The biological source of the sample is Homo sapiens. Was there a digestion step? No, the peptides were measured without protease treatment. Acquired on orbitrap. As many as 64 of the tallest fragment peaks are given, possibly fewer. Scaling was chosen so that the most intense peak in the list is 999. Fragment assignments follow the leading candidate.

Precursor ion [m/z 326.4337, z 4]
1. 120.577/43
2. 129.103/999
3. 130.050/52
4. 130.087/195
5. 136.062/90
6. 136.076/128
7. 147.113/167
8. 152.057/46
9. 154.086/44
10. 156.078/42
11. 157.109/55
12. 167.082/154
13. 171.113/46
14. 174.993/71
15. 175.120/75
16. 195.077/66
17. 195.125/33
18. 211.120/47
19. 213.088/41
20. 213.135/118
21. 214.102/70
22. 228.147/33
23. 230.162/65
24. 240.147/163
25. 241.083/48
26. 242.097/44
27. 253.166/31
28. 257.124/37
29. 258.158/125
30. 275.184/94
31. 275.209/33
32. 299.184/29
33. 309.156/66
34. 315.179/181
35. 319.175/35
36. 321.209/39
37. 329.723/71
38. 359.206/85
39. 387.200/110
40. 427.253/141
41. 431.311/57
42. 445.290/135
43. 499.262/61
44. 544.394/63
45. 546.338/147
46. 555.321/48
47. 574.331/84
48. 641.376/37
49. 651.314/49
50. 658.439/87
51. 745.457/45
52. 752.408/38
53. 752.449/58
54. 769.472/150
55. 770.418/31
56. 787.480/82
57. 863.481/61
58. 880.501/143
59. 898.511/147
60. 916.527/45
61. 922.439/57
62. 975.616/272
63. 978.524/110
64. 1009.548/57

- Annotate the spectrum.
  m/z 120.577: b2-H2O^2
m/z 129.103: y1-H2O
m/z 130.087: y1-NH3
m/z 147.113: y1
m/z 230.162: a2
m/z 240.147: b2-H2O
m/z 258.158: b2
m/z 275.209: y2
m/z 321.209: y5-NH3^2
m/z 329.723: y5^2
m/z 359.206: a3
m/z 387.200: b3
m/z 431.311: y3
m/z 544.394: y4
m/z 658.439: y5
m/z 769.472: y6-H2O
m/z 787.480: y6
m/z 898.511: y7-H2O
m/z 916.527: y7

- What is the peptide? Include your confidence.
  RTEEENLRKK
Reliability: 99%
Competing matches: n/a

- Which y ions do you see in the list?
  y1, y2, y3, y4, y5, y6 and y7.